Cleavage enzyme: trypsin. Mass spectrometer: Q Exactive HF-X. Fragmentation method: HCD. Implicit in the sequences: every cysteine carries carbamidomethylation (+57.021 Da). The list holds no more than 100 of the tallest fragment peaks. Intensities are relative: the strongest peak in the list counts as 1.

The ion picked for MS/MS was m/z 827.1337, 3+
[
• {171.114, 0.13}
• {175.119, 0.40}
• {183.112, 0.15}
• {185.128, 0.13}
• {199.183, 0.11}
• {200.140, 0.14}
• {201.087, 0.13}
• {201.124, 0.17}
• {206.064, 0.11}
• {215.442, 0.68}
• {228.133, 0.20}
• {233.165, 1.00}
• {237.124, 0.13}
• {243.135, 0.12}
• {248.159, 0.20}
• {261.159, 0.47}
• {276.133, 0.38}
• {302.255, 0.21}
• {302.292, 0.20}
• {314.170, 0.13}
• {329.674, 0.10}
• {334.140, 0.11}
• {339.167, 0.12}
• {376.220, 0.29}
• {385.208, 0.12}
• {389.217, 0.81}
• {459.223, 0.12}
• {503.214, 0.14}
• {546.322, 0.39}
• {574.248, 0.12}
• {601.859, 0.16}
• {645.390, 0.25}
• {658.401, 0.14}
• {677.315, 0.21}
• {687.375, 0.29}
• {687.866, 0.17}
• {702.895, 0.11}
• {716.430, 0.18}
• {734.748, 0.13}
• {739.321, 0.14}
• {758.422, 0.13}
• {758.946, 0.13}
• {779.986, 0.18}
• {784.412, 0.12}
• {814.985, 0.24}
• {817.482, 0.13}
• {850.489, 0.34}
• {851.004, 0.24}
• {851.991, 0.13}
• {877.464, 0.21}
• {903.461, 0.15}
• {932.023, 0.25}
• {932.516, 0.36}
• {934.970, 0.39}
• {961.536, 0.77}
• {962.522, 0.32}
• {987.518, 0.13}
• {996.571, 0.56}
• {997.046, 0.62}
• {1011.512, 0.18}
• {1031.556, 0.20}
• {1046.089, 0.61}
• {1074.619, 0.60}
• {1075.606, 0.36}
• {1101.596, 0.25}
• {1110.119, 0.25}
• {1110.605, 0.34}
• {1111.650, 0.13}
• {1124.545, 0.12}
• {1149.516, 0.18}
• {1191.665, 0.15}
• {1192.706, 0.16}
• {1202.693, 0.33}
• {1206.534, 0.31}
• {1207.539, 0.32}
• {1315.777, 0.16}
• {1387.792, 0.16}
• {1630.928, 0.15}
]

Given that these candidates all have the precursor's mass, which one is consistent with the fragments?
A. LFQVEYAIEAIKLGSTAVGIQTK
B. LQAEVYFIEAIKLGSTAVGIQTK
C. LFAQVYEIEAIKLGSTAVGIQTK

Choice A (LFQVEYAIEAIKLGSTAVGIQTK). Per candidate, the matched b and y ions number 20 for A, 13 for B and 15 for C.

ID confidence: 0.99
Assigned peaks: 233.165 is a2, 389.217 is b3, 961.536 is y10, 1046.089 is y20^2, 1074.619 is y11, 996.571 is y19^2, 261.159 is b2, 546.322 is y5, 276.133 is int FQ, 850.489 is y17^2, 1202.693 is y12, 376.220 is y3, 1101.596 is y21-NH3^2, 645.390 is y6, 1110.119 is y21^2, 932.023 is y18^2, 814.985 is y16^2, 228.133 is int QV, 248.159 is y2, 716.430 is y7, 1315.777 is y13, 601.859 is y12^2, 200.140 is int QV-CO, 658.401 is y13^2, 987.518 is b19-NH3^2, 171.114 is int LG, 314.170 is int AIE, 185.128 is int AI, 817.482 is y8, 201.087 is int EA, 385.208 is int AIEA, 243.135 is int IE